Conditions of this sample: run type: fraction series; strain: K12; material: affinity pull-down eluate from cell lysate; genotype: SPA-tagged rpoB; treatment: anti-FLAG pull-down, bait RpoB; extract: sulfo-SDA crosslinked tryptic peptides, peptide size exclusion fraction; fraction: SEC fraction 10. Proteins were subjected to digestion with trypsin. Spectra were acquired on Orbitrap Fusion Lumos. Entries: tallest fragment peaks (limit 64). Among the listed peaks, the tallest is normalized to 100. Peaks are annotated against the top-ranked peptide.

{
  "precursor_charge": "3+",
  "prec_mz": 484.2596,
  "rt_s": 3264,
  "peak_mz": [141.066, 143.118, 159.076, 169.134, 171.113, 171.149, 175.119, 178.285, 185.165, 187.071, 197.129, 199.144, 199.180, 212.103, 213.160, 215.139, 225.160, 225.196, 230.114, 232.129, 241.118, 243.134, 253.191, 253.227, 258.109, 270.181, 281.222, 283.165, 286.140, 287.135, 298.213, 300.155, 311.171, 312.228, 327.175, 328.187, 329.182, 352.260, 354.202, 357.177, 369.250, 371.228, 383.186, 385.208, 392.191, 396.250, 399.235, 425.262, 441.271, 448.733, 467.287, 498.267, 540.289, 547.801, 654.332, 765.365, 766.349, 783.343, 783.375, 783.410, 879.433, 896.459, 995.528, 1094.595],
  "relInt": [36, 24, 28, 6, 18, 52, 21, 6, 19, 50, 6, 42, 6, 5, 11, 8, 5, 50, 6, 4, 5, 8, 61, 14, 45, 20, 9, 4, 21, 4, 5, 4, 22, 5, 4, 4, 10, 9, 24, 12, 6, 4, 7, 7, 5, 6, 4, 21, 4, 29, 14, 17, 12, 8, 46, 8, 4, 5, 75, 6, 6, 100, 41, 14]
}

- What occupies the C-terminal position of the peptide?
  That is arginine (R).

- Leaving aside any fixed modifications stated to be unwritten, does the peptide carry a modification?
  None to report.

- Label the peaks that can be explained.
  896.459 -> y7; 783.375 -> y6; 171.149 -> int(VV-28); 187.071 -> b2; 654.332 -> y5; 258.109 -> b3; 199.144 -> int(VV); 995.528 -> y8; 448.733 -> y7(2+); 159.076 -> a2; 143.118 -> int(AV-28); 425.262 -> y3; 175.119 -> y1; 286.140 -> int(DAV); 270.181 -> int(AVV); 185.165 -> int(VL-28); 171.113 -> int(AV); 498.267 -> y8(2+); 1094.595 -> y9; 357.177 -> b4; 540.289 -> y4; 213.160 -> int(VL); 329.182 -> a4; 765.365 -> y6-18; 547.801 -> y9(2+); 243.134 -> int(LE); 215.139 -> int(LE-28); 385.208 -> int(DAVV); 383.186 -> y6-18(2+); 879.433 -> y7-17; 369.250 -> int(AVVV); 230.114 -> a3; 392.191 -> y6(2+); 298.213 -> int(VVV); 312.228 -> int(VVL); 441.271 -> int(VVLE); 766.349 -> y6-17

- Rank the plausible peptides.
  ADAVVVLENDLHR
Posterior probability: 0.99